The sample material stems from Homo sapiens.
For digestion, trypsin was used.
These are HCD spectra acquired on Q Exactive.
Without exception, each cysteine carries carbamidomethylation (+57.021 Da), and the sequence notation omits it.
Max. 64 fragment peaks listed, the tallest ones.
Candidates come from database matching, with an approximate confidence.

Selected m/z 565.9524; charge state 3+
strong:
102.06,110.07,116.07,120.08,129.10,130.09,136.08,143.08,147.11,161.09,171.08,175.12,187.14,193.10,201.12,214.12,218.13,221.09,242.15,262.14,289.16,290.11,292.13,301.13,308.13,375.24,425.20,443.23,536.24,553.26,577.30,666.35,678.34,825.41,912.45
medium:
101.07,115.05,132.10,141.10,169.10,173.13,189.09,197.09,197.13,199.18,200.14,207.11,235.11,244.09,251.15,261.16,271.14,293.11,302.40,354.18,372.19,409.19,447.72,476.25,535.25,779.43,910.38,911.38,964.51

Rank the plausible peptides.
VNEK[GG]M[Oxidation]GQIIQYDK
How sure: 99%
Other possibilities: -

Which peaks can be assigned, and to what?
immonium Q 101.07 | immonium E 102.06 | y(1)-H2O 129.10 | y(1)-NH3 130.09 | immonium Y 136.08 | y(1) 147.11 | b(2)-NH3 197.09 | b(2) 214.12 | y(2) 262.14 | y(3) 425.20 | y(4)-H2O 535.25 | y(4)-NH3 536.24 | y(4) 553.26 | y(5) 666.35 | y(6) 779.43 | y(8) 964.51
Looks chimeric with: GYSFTTTAER/2 at m/z 566.77, with y(1) 175.12 | b(2) 221.09 | b(3) 308.13 | y(4) 476.25 | y(5) 577.30 | y(6) 678.34 | y(7) 825.41